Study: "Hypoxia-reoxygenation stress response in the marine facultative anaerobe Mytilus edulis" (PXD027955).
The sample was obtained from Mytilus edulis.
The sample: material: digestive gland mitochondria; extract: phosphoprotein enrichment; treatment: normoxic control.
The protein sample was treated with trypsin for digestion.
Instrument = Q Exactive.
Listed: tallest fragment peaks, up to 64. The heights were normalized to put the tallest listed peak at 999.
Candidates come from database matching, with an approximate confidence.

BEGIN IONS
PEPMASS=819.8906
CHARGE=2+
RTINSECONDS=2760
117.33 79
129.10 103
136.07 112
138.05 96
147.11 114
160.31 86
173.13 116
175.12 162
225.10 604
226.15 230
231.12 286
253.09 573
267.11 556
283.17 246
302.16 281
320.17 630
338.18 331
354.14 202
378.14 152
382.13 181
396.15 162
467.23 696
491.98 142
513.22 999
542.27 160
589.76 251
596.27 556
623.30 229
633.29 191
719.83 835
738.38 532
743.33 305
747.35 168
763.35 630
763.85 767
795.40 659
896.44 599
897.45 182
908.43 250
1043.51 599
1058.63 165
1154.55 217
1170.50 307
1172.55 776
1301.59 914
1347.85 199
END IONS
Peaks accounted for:
- y4, 513.22
- y6, 738.38
- y7, 795.40
- y8, 896.44
- y9, 1043.51
- y10, 1172.55
- y11, 1301.59
- y12²⁺, 719.83
- y13²⁺, 763.35
- b3, 338.18
- b4, 467.23
- b5, 596.27
- b6, 743.33
- y5-H2O, 623.30
- y10-H2O, 1154.55
- b3-H2O, 320.17
- a2, 173.13
- internal-SH, 225.10
- internal-PK, 226.15
- internal-HD, 253.09
- internal-HE, 267.11
- internal-GPK, 283.17
- internal-SHE, 354.14
- internal-HEE-H2O, 378.14
- internal-HDE, 382.13
- internal-HEE, 396.15
- y13²⁺ isotope, 763.85
Proposed sequence: ISHEEFTGPKHDEL (very strong)
Error: -1.2 ppm | Bonds covered: 9 of 13 | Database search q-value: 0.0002 | Species: Mytilus edulis